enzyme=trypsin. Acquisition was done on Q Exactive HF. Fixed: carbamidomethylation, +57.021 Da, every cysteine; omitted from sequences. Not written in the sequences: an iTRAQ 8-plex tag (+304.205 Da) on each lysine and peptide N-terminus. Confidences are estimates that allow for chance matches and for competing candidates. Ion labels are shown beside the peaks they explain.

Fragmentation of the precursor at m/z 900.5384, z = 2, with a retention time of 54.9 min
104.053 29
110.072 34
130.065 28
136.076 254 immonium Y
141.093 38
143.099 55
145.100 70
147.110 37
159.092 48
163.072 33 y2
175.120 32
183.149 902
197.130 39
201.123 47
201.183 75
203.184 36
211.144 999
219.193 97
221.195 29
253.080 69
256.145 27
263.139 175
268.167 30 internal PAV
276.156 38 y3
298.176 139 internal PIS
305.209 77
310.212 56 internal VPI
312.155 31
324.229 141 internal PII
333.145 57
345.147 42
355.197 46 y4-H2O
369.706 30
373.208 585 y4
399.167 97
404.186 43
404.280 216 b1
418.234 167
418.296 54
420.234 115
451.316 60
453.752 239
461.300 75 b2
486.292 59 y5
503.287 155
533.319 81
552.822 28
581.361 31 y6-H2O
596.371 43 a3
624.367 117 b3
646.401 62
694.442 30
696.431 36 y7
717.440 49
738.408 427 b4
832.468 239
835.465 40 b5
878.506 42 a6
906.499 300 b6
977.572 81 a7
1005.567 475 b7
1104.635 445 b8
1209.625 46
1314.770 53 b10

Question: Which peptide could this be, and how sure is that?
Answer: VGYNPAVVPIIPISG
Reliability: 99%

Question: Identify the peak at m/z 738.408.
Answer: Ion: b4. m/z: 738.408. Corresponds to the first 4 residues (VGYN), charge 1+.

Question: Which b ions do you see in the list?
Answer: b1, b2, b3, b4, b5, b6, b7, b8 and b10.

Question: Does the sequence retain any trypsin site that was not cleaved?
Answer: Zero missed sites.